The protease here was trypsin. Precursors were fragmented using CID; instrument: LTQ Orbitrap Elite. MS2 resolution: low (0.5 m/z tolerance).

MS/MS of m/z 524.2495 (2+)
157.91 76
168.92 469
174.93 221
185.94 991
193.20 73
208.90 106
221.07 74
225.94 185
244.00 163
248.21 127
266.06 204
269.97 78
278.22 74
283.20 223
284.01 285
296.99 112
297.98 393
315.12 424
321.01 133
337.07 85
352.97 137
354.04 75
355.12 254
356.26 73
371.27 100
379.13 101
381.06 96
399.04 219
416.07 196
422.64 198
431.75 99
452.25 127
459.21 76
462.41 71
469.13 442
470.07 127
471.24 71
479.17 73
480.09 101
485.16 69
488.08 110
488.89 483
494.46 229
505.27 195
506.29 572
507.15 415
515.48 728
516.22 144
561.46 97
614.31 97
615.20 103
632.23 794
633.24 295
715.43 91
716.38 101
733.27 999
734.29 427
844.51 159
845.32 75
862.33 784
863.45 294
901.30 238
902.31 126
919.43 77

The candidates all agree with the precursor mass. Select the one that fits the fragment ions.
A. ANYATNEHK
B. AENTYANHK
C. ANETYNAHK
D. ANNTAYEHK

ANETYNAHK, listed as C. Matched ions (b and y): 7 for A, 8 for B, 12 for C and 6 for D.

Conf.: 99%
Explained peaks: 733.27 (y6); 185.94 (b2); 632.23 (y5); 862.33 (y7); 515.48 (precursor-H2O++); 488.89 (y8++); 168.92 (b2-NH3); 469.13 (y4); 734.29 (y6 M+1); 315.12 (b3); 297.98 (b3-NH3); 633.24 (y5 M+1); 863.45 (y7 M+1); 284.01 (y2); 355.12 (y3); 901.30 (b8); 399.04 (b4-NH3); 266.06 (y2-H2O); 416.07 (b4); 470.07 (y4 M+1); 902.31 (b8 M+1); 296.99 (b3-H2O); 615.20 (y5-NH3); 431.75 (y7++); 337.07 (y3-H2O); 157.91 (a2); 356.26 (y3 M+1)